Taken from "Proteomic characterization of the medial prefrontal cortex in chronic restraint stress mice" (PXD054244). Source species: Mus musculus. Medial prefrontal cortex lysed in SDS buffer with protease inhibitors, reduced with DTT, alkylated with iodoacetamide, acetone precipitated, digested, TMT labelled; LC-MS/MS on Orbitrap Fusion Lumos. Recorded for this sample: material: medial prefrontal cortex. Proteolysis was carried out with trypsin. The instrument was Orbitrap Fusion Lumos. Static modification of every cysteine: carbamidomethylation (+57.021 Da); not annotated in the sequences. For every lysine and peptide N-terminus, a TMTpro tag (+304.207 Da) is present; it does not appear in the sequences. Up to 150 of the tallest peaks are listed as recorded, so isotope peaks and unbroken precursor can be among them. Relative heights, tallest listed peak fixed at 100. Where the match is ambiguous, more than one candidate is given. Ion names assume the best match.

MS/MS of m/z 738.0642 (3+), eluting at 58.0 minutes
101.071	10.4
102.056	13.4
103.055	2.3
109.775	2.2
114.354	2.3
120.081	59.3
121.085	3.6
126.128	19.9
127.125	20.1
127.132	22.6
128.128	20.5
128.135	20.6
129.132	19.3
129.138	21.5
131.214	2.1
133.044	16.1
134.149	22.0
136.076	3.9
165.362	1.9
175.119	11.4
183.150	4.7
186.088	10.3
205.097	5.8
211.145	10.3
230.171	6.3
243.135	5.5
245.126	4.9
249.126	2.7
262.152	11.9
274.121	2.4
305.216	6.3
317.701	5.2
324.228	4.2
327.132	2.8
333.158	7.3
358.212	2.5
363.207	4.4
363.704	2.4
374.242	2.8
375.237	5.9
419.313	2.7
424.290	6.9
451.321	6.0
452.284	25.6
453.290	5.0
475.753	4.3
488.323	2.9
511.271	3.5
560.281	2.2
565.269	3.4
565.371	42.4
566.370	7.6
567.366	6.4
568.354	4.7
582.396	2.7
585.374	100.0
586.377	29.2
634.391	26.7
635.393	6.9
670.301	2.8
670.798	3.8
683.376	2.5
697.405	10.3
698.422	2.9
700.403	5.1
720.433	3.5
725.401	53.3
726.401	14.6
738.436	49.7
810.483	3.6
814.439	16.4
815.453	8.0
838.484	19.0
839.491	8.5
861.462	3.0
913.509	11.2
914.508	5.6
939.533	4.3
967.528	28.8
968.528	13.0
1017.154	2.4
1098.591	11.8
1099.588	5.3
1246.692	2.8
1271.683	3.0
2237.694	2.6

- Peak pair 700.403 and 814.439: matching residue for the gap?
  Delta = 114.036; match: asparagine (N) (residue mass 114.043).

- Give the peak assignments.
  585.37 is y5+ | 120.08 is immonium F | 725.40 is b3+ | 565.37 is b2+ | 586.38 is y5+ isotope | 967.53 is b5+ | 452.28 is b1+ | 127.13 is tag reporter | 134.15 is tag reporter | 129.14 is tag reporter | 128.14 is tag reporter | 128.13 is tag reporter | 127.13 is tag reporter | 126.13 is tag reporter | 129.13 is tag reporter | 838.48 is b4+ | 814.44 is y7+ | 133.04 is immonium C(cam) | 726.40 is b3+ isotope | 102.06 is immonium E | 968.53 is b5+ isotope | 262.15 is y2+ | 1098.59 is y10+ | 175.12 is y1+ | 913.51 is y8+ | 101.07 is immonium Q | 186.09 is GQ internal | 211.15 is PL internal | 697.41 is a3+ | 839.49 is b4+ isotope | 566.37 is b2+ isotope | 333.16 is FGQ internal | 424.29 is a1+ | 567.37 is y5-H2O+ | 305.22 is tag ion | 375.24 is y3+ | 205.10 is FG internal | 914.51 is y8+ isotope | 243.14 is LE internal | 1099.59 is y10+ isotope | 700.40 is y6+ | 453.29 is b1+ isotope | 245.13 is y2-NH3+ | 183.15 is PL-CO internal | 939.53 is a5+ | 324.23 is PLI internal | 121.09 is immonium F isotope | 488.32 is y4+ | 327.13 is NDP internal | 358.21 is y3-NH3+ | 683.38 is y6-NH3+ | 274.12 is LC internal

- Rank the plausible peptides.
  {"FLCLEFGQVNDPLISR": "very high, 99%"}

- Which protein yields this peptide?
  2-methoxy-6-polyprenyl-1,4-benzoquinol methylase, mitochondrial (Coq5, Q9CXI0), residues 242 to 257.

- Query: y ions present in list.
  y1, y2, y3, y4, y5, y6, y7, y8 and y10.